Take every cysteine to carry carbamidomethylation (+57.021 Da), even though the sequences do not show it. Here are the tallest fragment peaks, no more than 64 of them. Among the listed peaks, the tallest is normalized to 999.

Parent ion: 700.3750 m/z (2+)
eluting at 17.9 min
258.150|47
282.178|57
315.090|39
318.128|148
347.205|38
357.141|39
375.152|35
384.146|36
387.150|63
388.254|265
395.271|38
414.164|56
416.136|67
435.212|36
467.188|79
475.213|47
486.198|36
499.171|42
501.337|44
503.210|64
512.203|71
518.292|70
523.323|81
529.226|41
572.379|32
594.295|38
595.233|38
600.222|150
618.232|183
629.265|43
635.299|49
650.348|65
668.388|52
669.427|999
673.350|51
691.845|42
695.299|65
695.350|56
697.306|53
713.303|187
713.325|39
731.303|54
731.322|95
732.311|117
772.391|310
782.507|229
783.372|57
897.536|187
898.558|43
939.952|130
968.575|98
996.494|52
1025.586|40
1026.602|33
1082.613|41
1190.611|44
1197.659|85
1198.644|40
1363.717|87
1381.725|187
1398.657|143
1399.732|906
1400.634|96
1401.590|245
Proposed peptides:
* TTDGGADIPALLQK	99%
Calculated mass: 1398.7355 Da | Bond coverage: 10 of 13 | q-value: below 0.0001
Ion assignments:
669.427  y6
1399.732  precursor
388.254  y3
782.507  y7
897.536  y8
713.303  b8-H2O
618.232  b7
600.222  b7-H2O
318.128  b3
968.575  y9
731.322  b8
1197.659  y12
523.323  internal PALLQ
503.210  b6
282.178  internal IPA
414.164  b5-H2O
475.213  a6
501.337  y4
1082.613  y11
1025.586  y10
357.141  b4-H2O
375.152  b4
572.379  y5

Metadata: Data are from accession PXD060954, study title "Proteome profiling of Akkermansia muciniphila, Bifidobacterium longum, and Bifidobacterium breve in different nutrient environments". This one is from Akkermansia muciniphila ATCC BAA-835. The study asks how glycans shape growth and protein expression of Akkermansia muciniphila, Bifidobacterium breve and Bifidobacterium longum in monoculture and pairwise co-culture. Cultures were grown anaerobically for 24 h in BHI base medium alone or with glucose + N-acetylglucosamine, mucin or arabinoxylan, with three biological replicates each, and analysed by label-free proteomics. Sample details: strain: ATCC BAA-835; treatment: monoculture; medium: BHI base medium; material: cell pellet; time: 24 h. Peptides were generated by digestion with trypsin. The mass spectrometer was timsTOF Pro.